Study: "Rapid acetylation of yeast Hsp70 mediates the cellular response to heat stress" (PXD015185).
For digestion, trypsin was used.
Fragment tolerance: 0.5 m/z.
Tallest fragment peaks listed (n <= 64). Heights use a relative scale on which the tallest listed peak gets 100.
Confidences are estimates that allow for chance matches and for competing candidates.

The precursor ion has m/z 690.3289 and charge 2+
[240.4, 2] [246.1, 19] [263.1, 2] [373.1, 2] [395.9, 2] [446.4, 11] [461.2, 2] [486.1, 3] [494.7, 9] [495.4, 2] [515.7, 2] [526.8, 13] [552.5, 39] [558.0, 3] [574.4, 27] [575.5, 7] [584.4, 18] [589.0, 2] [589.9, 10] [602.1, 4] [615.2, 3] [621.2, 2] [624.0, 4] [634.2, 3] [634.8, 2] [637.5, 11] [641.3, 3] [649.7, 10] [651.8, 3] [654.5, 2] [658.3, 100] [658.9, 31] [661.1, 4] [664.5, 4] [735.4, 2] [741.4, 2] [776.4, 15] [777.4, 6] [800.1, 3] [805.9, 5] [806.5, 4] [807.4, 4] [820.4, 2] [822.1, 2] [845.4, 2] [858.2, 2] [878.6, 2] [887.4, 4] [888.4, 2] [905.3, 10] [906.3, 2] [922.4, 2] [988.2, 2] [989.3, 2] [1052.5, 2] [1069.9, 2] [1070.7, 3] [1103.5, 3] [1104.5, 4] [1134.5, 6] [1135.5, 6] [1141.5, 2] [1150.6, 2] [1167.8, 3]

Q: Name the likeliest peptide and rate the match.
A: LVDM[+15.9949]ESDKAEAR (99%)

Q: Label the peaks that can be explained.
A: 246.1 (y2), 446.4 (y4), 574.4 (y5), 776.4 (y7), 905.3 (y8), 1052.5 (y9), 526.8 (y9^2), 584.4 (y10^2), 806.5 (b7), 1134.5 (b10), 887.4 (y8-18), 575.5 (y5+i), 777.4 (y7+i), 906.3 (y8+i), 1135.5 (b10+i)

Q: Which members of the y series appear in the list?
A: y2, y4, y5, y7, y8, y9 and y10.

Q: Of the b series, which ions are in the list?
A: b7 and b10.